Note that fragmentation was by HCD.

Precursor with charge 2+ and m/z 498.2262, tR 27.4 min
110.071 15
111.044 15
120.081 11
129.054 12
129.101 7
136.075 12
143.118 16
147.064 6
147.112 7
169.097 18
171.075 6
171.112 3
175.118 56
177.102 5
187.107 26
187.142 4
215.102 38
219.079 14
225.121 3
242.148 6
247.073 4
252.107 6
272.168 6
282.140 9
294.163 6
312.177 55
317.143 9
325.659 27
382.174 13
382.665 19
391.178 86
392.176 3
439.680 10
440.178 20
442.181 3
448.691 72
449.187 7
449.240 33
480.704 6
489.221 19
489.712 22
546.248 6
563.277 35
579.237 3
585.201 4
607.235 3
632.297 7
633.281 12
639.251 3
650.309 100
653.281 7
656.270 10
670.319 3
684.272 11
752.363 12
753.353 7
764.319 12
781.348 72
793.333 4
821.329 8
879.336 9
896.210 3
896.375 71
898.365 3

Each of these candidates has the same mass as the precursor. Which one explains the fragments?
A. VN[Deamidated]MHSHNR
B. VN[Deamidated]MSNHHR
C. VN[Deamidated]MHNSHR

Answer: B
Ion types: b and y; matched: 9 for A, 13 for B and 11 for C.

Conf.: near certain
Peak assignments: 110.071 is imm. H; 175.118 is y1; 187.107 is a2; 215.102 is b2; 219.079 is MS internal; 247.073 is N[Deamidated]M internal; 252.107 is NH internal; 282.140 is y4++; 312.177 is y2; 317.143 is y5-NH3++; 325.659 is y5++; 382.174 is y6-H2O++; 382.665 is y6-NH3++; 391.178 is y6++; 440.178 is y7-NH3++; 448.691 is y7++; 489.221 is precursor-H2O++; 489.712 is precursor-NH3++; 546.248 is y4-NH3; 563.277 is y4; 632.297 is y5-H2O; 633.281 is y5-NH3; 650.309 is y5; 684.272 is b6; 764.319 is y6-NH3; 781.348 is y6; 793.333 is a7; 821.329 is b7; 896.375 is y7